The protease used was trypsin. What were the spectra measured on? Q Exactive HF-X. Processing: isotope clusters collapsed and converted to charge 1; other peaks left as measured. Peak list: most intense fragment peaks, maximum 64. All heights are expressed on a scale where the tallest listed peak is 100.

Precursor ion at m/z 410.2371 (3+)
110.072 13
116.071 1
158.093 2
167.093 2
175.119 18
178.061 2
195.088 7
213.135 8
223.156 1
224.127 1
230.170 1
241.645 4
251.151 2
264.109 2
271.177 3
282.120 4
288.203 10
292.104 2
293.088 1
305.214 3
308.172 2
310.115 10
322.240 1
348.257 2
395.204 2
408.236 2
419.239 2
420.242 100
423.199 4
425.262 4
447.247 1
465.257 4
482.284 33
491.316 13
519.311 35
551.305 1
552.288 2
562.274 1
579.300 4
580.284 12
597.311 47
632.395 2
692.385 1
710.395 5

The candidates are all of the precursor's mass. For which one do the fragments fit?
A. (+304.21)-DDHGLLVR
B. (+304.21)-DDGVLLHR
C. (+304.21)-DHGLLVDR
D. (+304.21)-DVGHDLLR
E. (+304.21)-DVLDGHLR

(+304.21)-DVLDGHLR, choice E.

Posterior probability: 99%
Interpreted peaks: 110.072: H immonium | 158.093: y1-NH3 | 167.093: int. GH-CO | 175.119: y1 | 195.088: int. GH | 213.135: y3++ | 223.156: int. HL-CO | 241.645: y4++ | 251.151: int. HL | 271.177: y2-NH3 | 288.203: y2 | 305.214: cleaved tag | 308.172: int. GHL | 310.115: int. DGH | 408.236: y3-NH3 | 420.242: b1 | 423.199: int. LDGH | 425.262: y3 | 465.257: y4-NH3 | 482.284: y4 | 491.316: a2 | 519.311: b2 | 579.300: y5-H2O | 580.284: y5-NH3 | 597.311: y5 | 632.395: b3 | 692.385: y6-H2O | 710.395: y6